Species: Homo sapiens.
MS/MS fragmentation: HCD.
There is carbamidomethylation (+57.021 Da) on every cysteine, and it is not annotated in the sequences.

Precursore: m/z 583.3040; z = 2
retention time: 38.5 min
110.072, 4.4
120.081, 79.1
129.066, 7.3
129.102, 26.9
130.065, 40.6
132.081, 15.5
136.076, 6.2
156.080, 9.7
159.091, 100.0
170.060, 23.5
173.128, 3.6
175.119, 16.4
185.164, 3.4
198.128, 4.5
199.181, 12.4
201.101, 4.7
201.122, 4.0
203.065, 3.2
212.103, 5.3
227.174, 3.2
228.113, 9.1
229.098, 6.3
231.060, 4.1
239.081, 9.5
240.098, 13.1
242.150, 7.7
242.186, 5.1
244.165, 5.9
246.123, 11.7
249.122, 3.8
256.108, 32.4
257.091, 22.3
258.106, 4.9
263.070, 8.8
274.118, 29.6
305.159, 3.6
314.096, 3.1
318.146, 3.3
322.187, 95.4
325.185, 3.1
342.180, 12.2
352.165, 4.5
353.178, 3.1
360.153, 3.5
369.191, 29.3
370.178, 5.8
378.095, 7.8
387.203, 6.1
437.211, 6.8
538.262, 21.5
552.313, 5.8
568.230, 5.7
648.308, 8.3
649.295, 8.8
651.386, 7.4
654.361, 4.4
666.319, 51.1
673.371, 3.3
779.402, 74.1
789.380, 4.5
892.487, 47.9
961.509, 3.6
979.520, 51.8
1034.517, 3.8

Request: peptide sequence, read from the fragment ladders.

The 2+ precursor ion, m/z 583.3040, has neutral mass 1164.593 Da.

y series, read from the C-terminus, starting from water plus a proton (19.018):
y1 175.119: +156.101 = R
y2 322.187: +147.068 = F
y3 437.211: +115.024 = D
y4 538.262: +101.051 = T
y5 666.319: +128.057 = Q
y6 779.402: +113.083 = L/I
y7 892.487: +113.085 = L/I
y8 979.520: +87.033 = S
Final y -> MH+: 186.08 = W

b ions in order from the N-terminus, measured from a proton (1.007):
b2 274.118: +273.111 = possibly C(+57.02) + L/I, or S + W (order not shown)
b3 387.203: +113.085 = L/I

The sequence assigned to this spectrum is WSIIQTDFR, and its computed mass is 1164.593 Da. Note that the steps do not separate L from I.

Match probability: 99%
Labelled peaks:
imm. F 120.081
imm. W 159.091
SI-CO internal 173.128
y1 175.119
II-CO internal 199.181
SI internal 201.122
II internal 227.174
IQ internal 242.150
a2 246.123
b2-H2O 256.108
b2 274.118
y2-NH3 305.159
y2 322.187
b3-H2O 369.191
b3 387.203
y3 437.211
y4 538.262
y5-H2O 648.308
y5-NH3 649.295
y5 666.319
y6 779.402
y7 892.487
y8-H2O 961.509
y8 979.520